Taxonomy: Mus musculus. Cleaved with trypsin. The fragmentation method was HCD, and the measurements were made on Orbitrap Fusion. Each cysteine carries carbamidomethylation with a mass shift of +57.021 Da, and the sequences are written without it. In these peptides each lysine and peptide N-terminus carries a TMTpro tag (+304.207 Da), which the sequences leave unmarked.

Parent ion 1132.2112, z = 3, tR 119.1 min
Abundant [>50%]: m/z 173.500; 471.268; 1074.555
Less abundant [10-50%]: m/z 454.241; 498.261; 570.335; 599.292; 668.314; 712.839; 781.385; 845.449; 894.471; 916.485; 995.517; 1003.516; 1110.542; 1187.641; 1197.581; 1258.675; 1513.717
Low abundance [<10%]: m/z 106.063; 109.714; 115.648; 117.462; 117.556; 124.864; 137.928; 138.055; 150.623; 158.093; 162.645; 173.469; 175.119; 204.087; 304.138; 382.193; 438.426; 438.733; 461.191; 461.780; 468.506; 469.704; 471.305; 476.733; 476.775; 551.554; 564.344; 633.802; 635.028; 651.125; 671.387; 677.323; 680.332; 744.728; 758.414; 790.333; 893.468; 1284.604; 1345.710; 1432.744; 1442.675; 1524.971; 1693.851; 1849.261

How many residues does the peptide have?
It has 34 residues.

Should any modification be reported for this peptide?
The answer is no.

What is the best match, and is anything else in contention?
AGCSTITDSSSAASTSSSSSAIASASSTVPAGAR (99%)

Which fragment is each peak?
158.093 is y1-NH3 | 175.119 is y1 | 454.241 is y5-NH3 | 471.268 is y5 | 570.335 is y6 | 671.387 is y7 | 680.332 is b4 | 758.414 is y8 | 781.385 is b5 | 845.449 is y9 | 894.471 is b6 | 916.485 is y10 | 995.517 is b7 | 1003.516 is y11 | 1074.555 is y12 | 1110.542 is b8 | 1187.641 is y13 | 1197.581 is b9 | 1258.675 is y14 | 1284.604 is b10 | 1345.710 is y15 | 1432.744 is y16 | 1442.675 is b12 | 1513.717 is b13 | 1693.851 is y19

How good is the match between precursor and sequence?
A theoretical m/z of 1132.2115 puts the error at -0.3 ppm.

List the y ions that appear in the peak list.
y1, y5, y6, y7, y8, y9, y10, y11, y12, y13, y14, y15, y16 and y19.